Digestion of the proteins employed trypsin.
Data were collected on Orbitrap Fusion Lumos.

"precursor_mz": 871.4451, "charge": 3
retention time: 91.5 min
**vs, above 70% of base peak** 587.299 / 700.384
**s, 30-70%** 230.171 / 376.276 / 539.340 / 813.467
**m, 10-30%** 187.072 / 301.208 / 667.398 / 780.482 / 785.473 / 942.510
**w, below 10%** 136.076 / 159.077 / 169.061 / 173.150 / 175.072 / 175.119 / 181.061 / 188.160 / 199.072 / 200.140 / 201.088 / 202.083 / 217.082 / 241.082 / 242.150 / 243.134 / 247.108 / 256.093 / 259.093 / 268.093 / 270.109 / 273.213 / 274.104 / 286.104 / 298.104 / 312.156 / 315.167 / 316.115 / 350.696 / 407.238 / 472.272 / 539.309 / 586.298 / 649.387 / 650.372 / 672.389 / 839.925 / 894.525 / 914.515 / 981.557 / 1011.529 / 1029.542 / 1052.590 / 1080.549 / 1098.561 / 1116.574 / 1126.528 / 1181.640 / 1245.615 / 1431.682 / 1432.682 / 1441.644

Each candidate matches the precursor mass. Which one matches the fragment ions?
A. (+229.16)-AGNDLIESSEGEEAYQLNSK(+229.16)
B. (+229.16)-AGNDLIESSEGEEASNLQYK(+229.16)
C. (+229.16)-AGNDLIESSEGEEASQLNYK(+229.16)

B: (+229.16)-AGNDLIESSEGEEASNLQYK(+229.16).

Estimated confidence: 0.99
Marked peaks:
376.276: y1 +K(+229.16)
539.340: y2 +Y
667.398: y3 +Q
780.482: y4 +L
894.525: y5 +N
981.557: y6 +S
1052.590: y7 +A
1181.640: y8 +E
301.208: b1 +(+229.16)-A
472.272: b3 +GN
587.299: b4 +D
700.384: b5 +L
813.467: b6 +I
942.510: b7 +E
1029.542: b8 +S
1116.574: b9 +S
1245.615: b10 +E
1431.682: b12 +GE
649.387: y3-H2O
650.372: y3-NH3
1011.529: b8-H2O
1098.561: b9-H2O
273.213: a1
672.389: a5
785.473: a6
914.515: a7
159.077: int AS
169.061: int EG-H2O
175.072: int SS
187.072: int EG
199.072: int ES-H2O
201.088: int EA
202.083: int SN
217.082: int ES
241.082: int EE-H2O
242.150: int LQ
243.134: int IE
256.093: int SEG-H2O
259.093: int EE
274.104: int SEG
298.104: int EGE-H2O
315.167: int SNL
316.115: int EGE
136.076: Imm-Y
230.171: whole tag
1432.682: b12 13C